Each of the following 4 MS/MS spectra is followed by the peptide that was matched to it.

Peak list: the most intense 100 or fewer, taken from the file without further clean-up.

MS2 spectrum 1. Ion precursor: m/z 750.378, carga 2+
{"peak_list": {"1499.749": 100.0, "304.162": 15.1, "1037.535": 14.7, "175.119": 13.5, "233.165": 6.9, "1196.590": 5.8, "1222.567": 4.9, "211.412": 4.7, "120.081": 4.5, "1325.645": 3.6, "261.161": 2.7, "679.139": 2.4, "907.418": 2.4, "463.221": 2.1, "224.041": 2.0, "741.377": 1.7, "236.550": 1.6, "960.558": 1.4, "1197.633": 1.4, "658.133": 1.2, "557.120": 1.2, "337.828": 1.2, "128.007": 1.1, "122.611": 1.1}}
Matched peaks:
175.119: y1 +R
304.162: y2 +E
1037.535: y8
261.161: b2 +LF
463.221: b4 +SD
1196.590: b10
1325.645: b11 +E
907.418: y7-NH3
1222.567: y10-NH3
233.165: a2
741.377: p-H2O 2+
1499.749: p
120.081: immonium F
Interpretation: LFSDIATRYEER - fairly high, 90%
Neutral mass: 1498.741 Da

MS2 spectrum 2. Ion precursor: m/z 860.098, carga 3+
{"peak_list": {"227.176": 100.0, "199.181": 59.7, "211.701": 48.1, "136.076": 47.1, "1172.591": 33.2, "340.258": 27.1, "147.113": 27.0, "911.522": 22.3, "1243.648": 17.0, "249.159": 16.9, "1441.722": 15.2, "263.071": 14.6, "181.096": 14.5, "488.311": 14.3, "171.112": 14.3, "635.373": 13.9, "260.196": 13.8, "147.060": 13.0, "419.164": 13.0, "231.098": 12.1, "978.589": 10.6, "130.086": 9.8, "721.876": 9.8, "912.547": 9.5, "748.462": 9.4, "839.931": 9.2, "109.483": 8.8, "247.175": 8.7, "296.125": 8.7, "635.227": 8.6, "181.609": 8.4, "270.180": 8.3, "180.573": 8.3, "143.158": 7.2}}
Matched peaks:
147.113: y1 +K
260.196: y2 +L
488.311: y4 +DL
635.373: y5 +F
748.462: y6 +L
911.522: y7 +Y
1172.591: y9 +SC[+71.0371]
1243.648: y10 +A
1441.722: y12 +PT
227.176: b2 +LL
340.258: b3 +L
130.086: y1-NH3
199.181: a2
263.071: internal M[+15.9949]D
136.076: immonium Y
Interpretation: LLLYTDGVM[+15.9949]DPTASC[+71.0371]YLFDLLK - fairly high, 90%
Neutral mass: 2577.272 Da

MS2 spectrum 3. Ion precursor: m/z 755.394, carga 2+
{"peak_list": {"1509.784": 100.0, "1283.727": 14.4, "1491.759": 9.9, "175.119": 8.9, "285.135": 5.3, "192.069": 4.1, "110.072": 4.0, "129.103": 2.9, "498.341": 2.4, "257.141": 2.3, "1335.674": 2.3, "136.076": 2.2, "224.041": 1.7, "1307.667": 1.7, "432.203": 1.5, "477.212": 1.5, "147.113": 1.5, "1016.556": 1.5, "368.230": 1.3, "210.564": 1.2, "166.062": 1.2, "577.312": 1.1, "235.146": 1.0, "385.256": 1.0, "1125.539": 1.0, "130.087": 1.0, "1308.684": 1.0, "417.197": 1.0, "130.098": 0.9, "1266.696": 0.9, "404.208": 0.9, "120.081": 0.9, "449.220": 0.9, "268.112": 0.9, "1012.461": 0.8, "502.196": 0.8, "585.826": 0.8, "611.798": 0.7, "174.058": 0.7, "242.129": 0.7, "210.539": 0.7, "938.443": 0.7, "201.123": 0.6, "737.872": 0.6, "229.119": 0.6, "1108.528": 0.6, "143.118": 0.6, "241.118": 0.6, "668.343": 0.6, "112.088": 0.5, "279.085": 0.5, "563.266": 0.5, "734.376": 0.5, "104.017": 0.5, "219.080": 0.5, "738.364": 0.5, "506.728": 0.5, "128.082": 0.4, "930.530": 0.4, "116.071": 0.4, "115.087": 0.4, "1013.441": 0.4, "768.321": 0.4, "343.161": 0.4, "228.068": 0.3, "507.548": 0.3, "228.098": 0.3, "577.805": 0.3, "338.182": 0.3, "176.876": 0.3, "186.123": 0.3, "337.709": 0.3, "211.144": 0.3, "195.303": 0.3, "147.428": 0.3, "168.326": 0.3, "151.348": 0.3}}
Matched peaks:
175.119: y1 +R
385.256: y3 +PI
498.341: y4 +L
585.826: y9 2+
1283.727: y10 +I
477.212: b4
1012.461: b8
506.728: b8 2+
1125.539: b9 +L
563.266: b9 2+
611.798: b10 2+ +P
1335.674: b11 +I
668.343: b11 2+
368.230: y3-NH3
1016.556: y8-NH3
577.312: y9-NH3 2+
1266.696: y10-NH3
1509.784: p
338.182: internal IHS
110.072: immonium H
112.088: immonium R-NH3
136.076: immonium Y
Interpretation: [-17.0265]-QDIHSYRELPIR - fairly high, 90%
Neutral mass: 1508.773 Da

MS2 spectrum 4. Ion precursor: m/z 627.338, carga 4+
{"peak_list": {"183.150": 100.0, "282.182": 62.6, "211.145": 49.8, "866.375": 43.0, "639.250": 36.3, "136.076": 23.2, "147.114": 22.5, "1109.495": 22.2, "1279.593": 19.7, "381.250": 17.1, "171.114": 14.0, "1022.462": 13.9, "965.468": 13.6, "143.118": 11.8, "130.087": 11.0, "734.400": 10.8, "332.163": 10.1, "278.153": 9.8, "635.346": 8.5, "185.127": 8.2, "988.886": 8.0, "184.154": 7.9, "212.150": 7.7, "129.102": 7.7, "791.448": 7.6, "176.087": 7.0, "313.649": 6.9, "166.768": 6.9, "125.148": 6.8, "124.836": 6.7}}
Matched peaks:
147.114: y1 +K
278.153: y2 +M
639.250: y5 +DDM
866.375: y7 +NI
1022.462: y9 +GV
1109.495: y10 +S
1279.593: y12 +AV
635.346: b6
734.400: b7 +V
129.102: y1-H2O
130.087: y1-NH3
332.163: b3-H2O
143.118: internal AV-CO
171.114: internal AV
183.150: internal LP-CO
185.127: internal IA
211.145: internal LP
282.182: internal PIA
381.250: internal GLLP
136.076: immonium Y
184.154: internal LP-CO isotope
212.150: internal LP isotope
Interpretation: YSVLTAVGLLPIAVSGVNIDDMMK - fairly high, 90%
Neutral mass: 2505.323 Da

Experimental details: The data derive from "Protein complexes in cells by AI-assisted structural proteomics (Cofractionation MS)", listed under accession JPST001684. Sample species: Bacillus subtilis subsp. subtilis str. 168. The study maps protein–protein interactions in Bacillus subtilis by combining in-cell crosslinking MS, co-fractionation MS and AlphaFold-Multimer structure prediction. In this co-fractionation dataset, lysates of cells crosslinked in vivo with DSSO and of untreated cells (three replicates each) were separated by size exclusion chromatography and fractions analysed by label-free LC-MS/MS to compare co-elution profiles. Proteolysis: trypsin. The instrument in this experiment was Q Exactive.